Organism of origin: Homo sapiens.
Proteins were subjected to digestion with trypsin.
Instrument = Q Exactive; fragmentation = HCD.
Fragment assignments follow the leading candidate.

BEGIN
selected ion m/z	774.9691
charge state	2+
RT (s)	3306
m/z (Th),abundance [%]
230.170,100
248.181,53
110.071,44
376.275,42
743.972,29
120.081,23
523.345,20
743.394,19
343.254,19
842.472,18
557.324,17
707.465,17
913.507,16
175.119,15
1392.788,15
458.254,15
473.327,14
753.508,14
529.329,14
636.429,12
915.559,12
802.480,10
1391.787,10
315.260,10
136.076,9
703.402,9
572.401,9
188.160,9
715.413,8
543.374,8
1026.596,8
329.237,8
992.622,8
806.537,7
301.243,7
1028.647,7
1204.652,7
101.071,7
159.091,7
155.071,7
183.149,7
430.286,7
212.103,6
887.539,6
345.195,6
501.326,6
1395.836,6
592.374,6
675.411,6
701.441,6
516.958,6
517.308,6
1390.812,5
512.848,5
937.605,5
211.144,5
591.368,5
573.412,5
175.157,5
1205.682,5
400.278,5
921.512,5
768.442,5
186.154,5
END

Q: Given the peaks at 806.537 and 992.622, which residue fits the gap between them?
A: The two peaks differ by 186.085; this matches tryptophan (W), residue mass 186.079.

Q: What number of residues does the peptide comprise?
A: Its length is 10 residues.

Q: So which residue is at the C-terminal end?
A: That is lysine (K).

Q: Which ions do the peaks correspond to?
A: y1+ +K[+229.1629] = 376.275 | y2+ +F = 523.345 | y3+ +L = 636.429 | y4+ +A = 707.465 | y5+ +V = 806.537 | y6+ +W = 992.622 | b3+ +[+229.1629]-GGN = 458.254 | b4+ +V = 557.324 | b6+ +WV = 842.472 | b7+ +A = 913.507 | b8+ +L = 1026.596 | a4+ = 529.329 | imm(F) = 120.081 | imm(W) = 159.091 | intact tag = 230.170

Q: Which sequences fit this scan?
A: [+229.1629]-GGNVWVALFK[+229.1629]
ID confidence: 99%